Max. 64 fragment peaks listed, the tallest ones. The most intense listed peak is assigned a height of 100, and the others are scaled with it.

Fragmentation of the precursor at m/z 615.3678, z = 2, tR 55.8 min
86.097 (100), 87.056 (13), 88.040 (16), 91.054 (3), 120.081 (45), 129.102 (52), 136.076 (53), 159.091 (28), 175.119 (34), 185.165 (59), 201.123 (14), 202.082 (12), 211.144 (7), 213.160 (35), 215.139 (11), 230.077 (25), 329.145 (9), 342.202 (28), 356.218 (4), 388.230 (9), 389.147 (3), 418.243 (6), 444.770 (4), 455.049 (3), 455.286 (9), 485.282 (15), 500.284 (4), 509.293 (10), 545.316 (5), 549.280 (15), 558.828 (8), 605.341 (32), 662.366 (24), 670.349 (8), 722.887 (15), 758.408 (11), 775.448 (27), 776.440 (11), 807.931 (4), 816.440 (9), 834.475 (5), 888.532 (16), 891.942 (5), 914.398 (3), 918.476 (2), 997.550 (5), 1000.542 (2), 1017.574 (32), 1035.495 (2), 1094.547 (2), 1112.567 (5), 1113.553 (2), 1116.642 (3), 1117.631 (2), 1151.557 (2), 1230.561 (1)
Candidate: IVEILLMKDR [very high, 99%]
Formula: C55H100N14O15S
Error: -0.2 ppm
Share of listed intensity explained: 51%
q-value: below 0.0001
Residues the ladder does not order: K8-D9
Matched peaks: 86.097 -> immonium L/I | 88.040 -> immonium D | 175.119 -> y1 | 185.165 -> a2 | 213.160 -> b2 | 342.202 -> b3 | 356.218 -> int. EIL | 388.230 -> y6²⁺ | 418.243 -> y3 | 444.770 -> y7²⁺ | 455.286 -> b4 | 500.284 -> y8-H2O²⁺ | 509.293 -> y8²⁺ | 549.280 -> y4 | 558.828 -> y9²⁺ | 662.366 -> y5 | 775.448 -> y6 | 888.532 -> y7 | 1000.542 -> y8-NH3 | 1017.574 -> y8 | 1116.642 -> y9

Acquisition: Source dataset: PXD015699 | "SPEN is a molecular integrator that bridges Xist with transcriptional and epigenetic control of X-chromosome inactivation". The sample originates from Mus musculus. Sample details: material: nuclear extract; extract: GFP-trap immunoprecipitate. The protein sample was treated with trypsin for digestion. Precursors were fragmented using HCD; instrument: Q Exactive HF-X.